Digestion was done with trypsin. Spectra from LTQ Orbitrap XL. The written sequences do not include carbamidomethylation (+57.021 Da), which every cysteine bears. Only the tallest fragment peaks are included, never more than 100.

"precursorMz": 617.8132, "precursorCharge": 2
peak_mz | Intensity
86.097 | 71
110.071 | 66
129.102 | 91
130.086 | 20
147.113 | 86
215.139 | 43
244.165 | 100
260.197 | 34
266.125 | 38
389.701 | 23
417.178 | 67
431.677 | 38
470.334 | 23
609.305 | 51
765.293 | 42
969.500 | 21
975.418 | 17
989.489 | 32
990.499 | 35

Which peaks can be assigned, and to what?
- y1 +K, 147.113
- y2 +L, 260.197
- y4 +PL, 470.334
- y8, 969.500
- b3 +AGH, 266.125
- b7, 765.293
- b8(2+) +P, 431.677
- y1-H2O, 129.102
- y1-NH3, 130.086
- precursor-NH3(2+), 609.305
- Imm-L/I, 86.097
- Imm-H, 110.071

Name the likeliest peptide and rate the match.
AGHHCAMPLLK [almost certain]

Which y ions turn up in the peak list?
y1, y2, y4 and y8.

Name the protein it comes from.
Probable cysteine desulfurase (csdA, Q9Z408), residues 355 to 365.

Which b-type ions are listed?
b3, b7 and b8.

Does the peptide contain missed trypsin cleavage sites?
None.